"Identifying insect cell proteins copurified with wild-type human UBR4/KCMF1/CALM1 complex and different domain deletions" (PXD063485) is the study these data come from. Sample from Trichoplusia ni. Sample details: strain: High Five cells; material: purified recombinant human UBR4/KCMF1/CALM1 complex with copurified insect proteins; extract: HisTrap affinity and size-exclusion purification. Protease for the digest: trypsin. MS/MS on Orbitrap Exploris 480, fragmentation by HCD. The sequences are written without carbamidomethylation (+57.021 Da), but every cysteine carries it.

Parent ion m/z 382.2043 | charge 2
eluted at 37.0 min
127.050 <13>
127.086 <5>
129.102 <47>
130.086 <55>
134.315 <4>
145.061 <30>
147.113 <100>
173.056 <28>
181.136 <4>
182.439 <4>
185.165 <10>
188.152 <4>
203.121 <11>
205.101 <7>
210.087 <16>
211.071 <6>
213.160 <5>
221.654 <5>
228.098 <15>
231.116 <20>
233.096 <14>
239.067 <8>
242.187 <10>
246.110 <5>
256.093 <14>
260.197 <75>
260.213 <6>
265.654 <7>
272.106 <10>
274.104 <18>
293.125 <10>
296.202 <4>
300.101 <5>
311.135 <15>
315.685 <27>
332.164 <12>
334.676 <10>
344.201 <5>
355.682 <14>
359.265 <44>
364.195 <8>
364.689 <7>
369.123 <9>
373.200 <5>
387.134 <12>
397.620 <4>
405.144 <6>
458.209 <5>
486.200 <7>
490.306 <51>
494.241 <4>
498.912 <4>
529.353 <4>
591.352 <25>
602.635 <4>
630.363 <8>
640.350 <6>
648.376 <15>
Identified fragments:
* 129.102 = y1-H2O
* 130.086 = y1-NH3
* 145.061 = a2
* 147.113 = y1
* 173.056 = b2
* 185.165 = int. VL-CO
* 203.121 = int. MV-CO
* 205.101 = int. TM-CO
* 213.160 = int. VL
* 231.116 = int. MV
* 233.096 = int. TM
* 242.187 = y2-H2O
* 246.110 = a3
* 256.093 = b3-H2O
* 260.197 = y2
* 274.104 = b3
* 315.685 = y6-H2O²⁺
* 332.164 = int. TMV
* 344.201 = int. MVL
* 359.265 = y3
* 373.200 = prec-H2O²⁺
* 387.134 = b4-H2O
* 405.144 = b4
* 486.200 = b5-H2O
* 490.306 = y4
* 591.352 = y5
* 630.363 = y6-H2O
* 648.376 = y6
Potential peptides:
1. DGTMVLK | 99%
PTMs: none
Elemental formula: C32H58N8O11S
Bond coverage: 6 of 6
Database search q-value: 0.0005
From protein: RE1-silencing transcription factor-like isoform X4 (LOC113493546, A0A7E5VGK3)
Protein positions: 985-991
Measured neutral mass: 762.394 Da